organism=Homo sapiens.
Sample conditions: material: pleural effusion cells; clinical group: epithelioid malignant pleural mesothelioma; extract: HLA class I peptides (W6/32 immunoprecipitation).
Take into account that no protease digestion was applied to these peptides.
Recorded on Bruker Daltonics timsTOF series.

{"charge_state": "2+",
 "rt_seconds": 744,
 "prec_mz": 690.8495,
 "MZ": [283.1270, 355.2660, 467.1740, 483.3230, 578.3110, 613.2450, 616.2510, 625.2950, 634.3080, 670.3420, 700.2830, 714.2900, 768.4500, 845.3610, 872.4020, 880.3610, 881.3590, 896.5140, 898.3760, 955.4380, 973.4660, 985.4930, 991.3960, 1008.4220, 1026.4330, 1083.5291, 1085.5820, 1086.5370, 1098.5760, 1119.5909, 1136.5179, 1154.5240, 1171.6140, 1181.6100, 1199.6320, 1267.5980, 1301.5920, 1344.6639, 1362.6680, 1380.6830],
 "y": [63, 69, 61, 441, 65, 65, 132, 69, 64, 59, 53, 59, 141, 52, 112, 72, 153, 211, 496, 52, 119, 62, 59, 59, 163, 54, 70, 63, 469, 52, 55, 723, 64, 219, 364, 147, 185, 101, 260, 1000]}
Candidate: ILKQPSTQSDTY, probability 99%
Elemental formula: C60H97N15O22; Theoretical neutral mass: 1379.6933 Da; Matched intensity: 79%; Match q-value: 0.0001; From protein: RNA polymerase-associated protein CTR9 homolog (CTR9, Q6PD62); Species: Homo sapiens; Order taken from the database: P5-S6, S9-D10
Ions assigned: y2 (283.1270); b3 (355.2660); y4-H2O (467.1740); b4 (483.3230); y5 (613.2450); internal PSTQSD (616.2510); y11-H2O 2+ (625.2950); y11 2+ (634.3080); y6 (714.2900); b7 (768.4500); y8-H2O (880.3610); y8-NH3 (881.3590); b8 (896.5140); y8 (898.3760); y9-H2O (1008.4220); y9 (1026.4330); b10 (1098.5760); y10-H2O (1136.5179); y10 (1154.5240); a11 (1171.6140); b11-H2O (1181.6100); b11 (1199.6320); y11 (1267.5980); precursor (1380.6830)